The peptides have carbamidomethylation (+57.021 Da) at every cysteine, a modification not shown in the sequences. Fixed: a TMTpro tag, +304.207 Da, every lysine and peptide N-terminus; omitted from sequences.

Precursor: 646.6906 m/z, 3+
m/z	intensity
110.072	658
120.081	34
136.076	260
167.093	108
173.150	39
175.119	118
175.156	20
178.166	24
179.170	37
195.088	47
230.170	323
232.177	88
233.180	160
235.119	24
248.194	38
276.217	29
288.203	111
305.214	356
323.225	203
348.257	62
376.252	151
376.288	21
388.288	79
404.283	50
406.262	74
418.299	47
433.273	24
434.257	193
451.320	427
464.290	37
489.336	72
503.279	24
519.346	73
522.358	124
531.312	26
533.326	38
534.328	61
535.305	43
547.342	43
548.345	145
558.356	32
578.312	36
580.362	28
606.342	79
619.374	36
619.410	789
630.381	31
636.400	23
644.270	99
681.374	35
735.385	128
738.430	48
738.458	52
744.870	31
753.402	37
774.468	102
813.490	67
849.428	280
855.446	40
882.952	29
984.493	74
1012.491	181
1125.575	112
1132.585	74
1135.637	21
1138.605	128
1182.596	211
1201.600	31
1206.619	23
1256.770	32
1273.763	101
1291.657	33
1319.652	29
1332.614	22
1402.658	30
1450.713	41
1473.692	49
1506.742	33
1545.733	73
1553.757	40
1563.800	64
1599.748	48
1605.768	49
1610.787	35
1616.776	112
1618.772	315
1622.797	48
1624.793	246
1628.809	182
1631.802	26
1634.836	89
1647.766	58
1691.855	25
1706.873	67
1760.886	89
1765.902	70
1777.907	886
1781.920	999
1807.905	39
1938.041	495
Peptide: ETAENYLGHPAK
Match probability: 99%
Other possibilities: n/a
PTMs: only the fixed ones; Monoisotopic mass: 1937.0504 Da; Precursor error: -0.2 ppm; Explained intensity: 35%; Bonds covered: 11 of 11; Source protein: Stress-70 protein, mitochondrial (LOC103051062, A0A9F2WH82); Residues: 170-181; Organism: Python bivittatus; Precursor neutral mass: 1937.050 Da
Fragment ions:
* 110.07 = imm. H
* 136.08 = imm. Y
* 305.21 = cleaved tag
* 406.26 = a1+
* 434.26 = b1+
* 451.32 = y1+
* 522.36 = y2+
* 535.31 = b2+
* 606.34 = b3+
* 619.41 = y3+
* 735.39 = b4+
* 738.46 = y4-H2O+
* 813.49 = y5+
* 849.43 = b5+
* 984.49 = a6+
* 1012.49 = b6+
* 1125.58 = b7+
* 1182.60 = b8+
* 1291.66 = a9+
* 1319.65 = b9+

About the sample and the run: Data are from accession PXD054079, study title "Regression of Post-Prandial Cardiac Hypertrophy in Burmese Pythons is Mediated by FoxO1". Sample source (organism): Python bivittatus. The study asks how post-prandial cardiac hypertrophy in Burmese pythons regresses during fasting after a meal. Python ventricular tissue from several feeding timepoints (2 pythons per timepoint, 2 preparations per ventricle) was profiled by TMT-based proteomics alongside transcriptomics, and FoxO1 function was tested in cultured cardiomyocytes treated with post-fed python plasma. Experimental condition: material: heart ventricle tissue; mixed: pooled feeding timepoints (TMT multiplex). The digest was prepared with trypsin. The measurements were made on Q Exactive HF-X. Note that fragments of known charge are reported as if singly charged.